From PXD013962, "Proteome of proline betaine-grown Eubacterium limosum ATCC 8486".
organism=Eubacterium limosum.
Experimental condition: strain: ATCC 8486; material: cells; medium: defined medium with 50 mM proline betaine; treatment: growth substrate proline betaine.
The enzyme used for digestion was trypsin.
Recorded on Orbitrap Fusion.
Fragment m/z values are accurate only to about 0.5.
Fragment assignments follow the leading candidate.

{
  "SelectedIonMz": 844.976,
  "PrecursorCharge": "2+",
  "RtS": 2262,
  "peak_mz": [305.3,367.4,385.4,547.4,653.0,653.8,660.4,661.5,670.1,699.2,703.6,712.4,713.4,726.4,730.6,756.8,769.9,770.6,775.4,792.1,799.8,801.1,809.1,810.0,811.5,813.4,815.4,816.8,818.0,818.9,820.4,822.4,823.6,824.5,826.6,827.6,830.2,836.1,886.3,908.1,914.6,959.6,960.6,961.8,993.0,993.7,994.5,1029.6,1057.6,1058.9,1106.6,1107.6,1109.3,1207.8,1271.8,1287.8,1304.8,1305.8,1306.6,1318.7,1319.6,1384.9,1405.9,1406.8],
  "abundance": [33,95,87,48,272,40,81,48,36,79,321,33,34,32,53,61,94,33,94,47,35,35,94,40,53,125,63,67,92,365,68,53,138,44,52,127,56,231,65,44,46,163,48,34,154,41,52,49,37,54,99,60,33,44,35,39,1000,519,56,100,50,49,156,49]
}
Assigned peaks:
| m/z | ion |
|---|---|
| 1304.8 | y12+ |
| 1305.8 | y12+ M+1 |
| 703.6 | y13++ |
| 653.0 | y12++ |
| 836.1 | prec-H2O++ |
| 959.6 | y9+ |
| 1405.9 | y13+ |
| 1106.6 | y10+ |
| 367.4 | b4-H2O+ |
| 775.4 | y7+ |
| 385.4 | b4+ |
| 660.4 | y6+ |
| 1107.6 | y10+ M+1 |
| 730.6 | b7+ |
| 1029.6 | b10+ |
| 1384.9 | b13+ |
| 1406.8 | y13+ M+1 |
| 960.6 | y9+ M+1 |
| 547.4 | y5+ |
| 914.6 | b9+ |
| 1207.8 | y11+ |
| 1287.8 | y12-NH3+ |
| 1271.8 | b12+ |
| 712.4 | b7-H2O+ |
| 305.3 | y3+ |
Rank 1: IGITPTFLADIELGTK
Probability: 99%
Molecular formula: C78H129N17O24
Explained intensity: 58%
Backbone bonds with an ion: 10 of 15
Precursor neutral mass: 1687.937 Da
Order not shown by the fragments: I1-I3, L8-A9, G14-K16